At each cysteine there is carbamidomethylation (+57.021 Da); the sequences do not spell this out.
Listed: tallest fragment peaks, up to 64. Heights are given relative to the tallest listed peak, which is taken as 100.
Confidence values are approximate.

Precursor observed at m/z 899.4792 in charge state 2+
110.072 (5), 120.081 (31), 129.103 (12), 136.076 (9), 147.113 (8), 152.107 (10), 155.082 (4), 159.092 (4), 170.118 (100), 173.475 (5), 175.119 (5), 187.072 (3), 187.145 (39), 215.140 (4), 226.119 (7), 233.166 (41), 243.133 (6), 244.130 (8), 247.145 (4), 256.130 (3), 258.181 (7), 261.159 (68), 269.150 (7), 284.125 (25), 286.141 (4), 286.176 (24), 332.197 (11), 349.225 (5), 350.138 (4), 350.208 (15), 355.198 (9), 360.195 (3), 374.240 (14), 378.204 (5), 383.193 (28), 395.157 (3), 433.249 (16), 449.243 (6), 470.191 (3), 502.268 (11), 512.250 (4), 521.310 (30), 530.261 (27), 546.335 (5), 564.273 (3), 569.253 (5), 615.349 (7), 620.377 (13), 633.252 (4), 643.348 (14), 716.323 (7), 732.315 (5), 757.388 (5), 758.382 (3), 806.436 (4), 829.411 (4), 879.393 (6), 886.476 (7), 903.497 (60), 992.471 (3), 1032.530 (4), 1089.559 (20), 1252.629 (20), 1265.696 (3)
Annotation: 261.159 [b2], 903.497 [y8], 233.166 [a2], 120.081 [imm. F], 521.310 [y4], 383.193 [internal PGEV], 530.261 [internal PGEVF], 284.125 [internal GEP], 286.176 [internal AK[+86.0368]], 1089.559 [y10], 1252.629 [y11], 433.249 [internal FAK[+86.0368]], 350.208 [internal K[+86.0368]Y-CO], 643.348 [internal PGEVFI], 374.240 [y3], 620.377 [y5], 129.103 [y1-H2O], 332.197 [b3], 136.076 [imm. Y], 244.130 [y2-NH3], 147.113 [y1], 886.476 [y8-NH3], 258.181 [internal AK[+86.0368]-CO], 449.243 [internal AK[+86.0368]Y], 546.335 [b4], 378.204 [internal K[+86.0368]Y], 350.138 [internal YGE], 1032.530 [y9], 286.141 [internal GEV], 247.145 [internal VF], 155.082 [internal PG], 806.436 [y7], 187.072 [internal GE]
Suggested sequence: LFAK[+86.0368]YGEPGEVFINK [90%]
Formula: C86H128N18O24
Theoretical neutral mass: 1796.9349 Da
Precursor mass error: +5.0 ppm
Share of listed intensity explained: 66%
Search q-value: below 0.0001
Source protein: Splicing factor, proline- and glutamine-rich (Sfpq, Q8VIJ6)
Position in protein: 308-322
Organism: Mus musculus
Order taken from the database: L1-F2, G9-E10, I13-N14

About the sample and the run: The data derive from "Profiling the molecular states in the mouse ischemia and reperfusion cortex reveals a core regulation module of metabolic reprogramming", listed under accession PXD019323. The sample is from Mus musculus. Proteolytic enzyme: trypsin. Note that the data were acquired on Q Exactive Plus with HCD fragmentation.